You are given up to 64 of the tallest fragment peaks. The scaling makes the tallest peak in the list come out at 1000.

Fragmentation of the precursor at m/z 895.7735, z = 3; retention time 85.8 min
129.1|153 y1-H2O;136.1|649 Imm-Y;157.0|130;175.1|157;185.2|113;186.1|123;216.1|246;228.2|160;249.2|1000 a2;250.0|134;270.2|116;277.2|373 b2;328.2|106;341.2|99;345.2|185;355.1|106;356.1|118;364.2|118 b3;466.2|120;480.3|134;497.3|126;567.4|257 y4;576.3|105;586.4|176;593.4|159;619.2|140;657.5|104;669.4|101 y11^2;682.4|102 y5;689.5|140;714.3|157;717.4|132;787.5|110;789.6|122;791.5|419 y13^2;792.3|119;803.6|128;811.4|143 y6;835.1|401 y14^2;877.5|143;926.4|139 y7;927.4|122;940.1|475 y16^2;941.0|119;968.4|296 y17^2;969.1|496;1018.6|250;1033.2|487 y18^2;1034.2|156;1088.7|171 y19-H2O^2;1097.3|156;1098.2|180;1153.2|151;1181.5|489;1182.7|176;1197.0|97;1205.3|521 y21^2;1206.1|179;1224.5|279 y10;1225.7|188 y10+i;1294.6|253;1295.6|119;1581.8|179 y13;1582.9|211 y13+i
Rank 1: YISQEEGPLSPFLGQLDEDYRTK, almost certain
Calculated monoisotopic mass: 2684.2970 Da
Precursor error: +0.6 ppm
Organism: Homo sapiens
Measured neutral mass: 2684.299 Da
Stretches of unproven order: Y1-I2, Q4-E5, P8-L9, P11-F12, G14-L16, Y20-K23

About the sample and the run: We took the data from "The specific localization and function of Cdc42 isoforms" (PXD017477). This one is from Homo sapiens. Sample conditions: strain: HEK; material: cell lysate; extract: GFP-Trap immunoprecipitation, on-bead trypsin/LysC digest; time: 2 days after transfection. Protease used: trypsin. The mass spectrometer used was Orbitrap Fusion, with HCD as the fragmentation method. The fragment scans are low resolution (about ±0.5 m/z).